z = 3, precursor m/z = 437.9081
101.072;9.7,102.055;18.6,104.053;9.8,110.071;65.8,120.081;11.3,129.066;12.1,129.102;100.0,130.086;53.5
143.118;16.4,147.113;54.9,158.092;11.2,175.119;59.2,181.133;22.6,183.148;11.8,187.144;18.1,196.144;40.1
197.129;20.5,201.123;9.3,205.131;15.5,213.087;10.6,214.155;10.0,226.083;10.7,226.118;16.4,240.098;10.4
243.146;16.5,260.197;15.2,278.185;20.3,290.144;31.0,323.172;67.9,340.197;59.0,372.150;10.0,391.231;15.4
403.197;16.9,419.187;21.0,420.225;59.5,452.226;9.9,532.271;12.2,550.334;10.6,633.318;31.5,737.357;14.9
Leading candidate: KNPPINEQMLK (confidence 99%)
Molecular formula: C57H98N16O17S | Calculated monoisotopic mass: 1310.7017 Da | Matched intensity: 49% | Bond coverage: 5 of 10 | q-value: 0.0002 | Protein match: UPF0154 protein BG04_1005 (BG04_1005, A0A0B6ASU7) | Position in protein: 33-43 | Neutral mass: 1310.702 Da | Residues whose order the peaks leave open: K1-N2, P4-I5, N6-M9
Peak assignments: 101.07 [imm(Q)] | 102.06 [imm(E)] | 104.05 [imm(M)] | 129.10 [y1-H2O] | 130.09 [y1-NH3] | 147.11 [y1] | 226.12 [b2-NH3] | 243.15 [b2] | 260.20 [y2] | 323.17 [b3-NH3] | 340.20 [b3] | 372.15 [NEQ internal] | 420.23 [b4-NH3] | 550.33 [b5]

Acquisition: organism=Priestia megaterium NBRC 15308 = ATCC 14581. Conditions of this sample: strain: NBRC 15308 (ATCC 14581). Digestion of the proteins employed trypsin. Recorded on Q Exactive.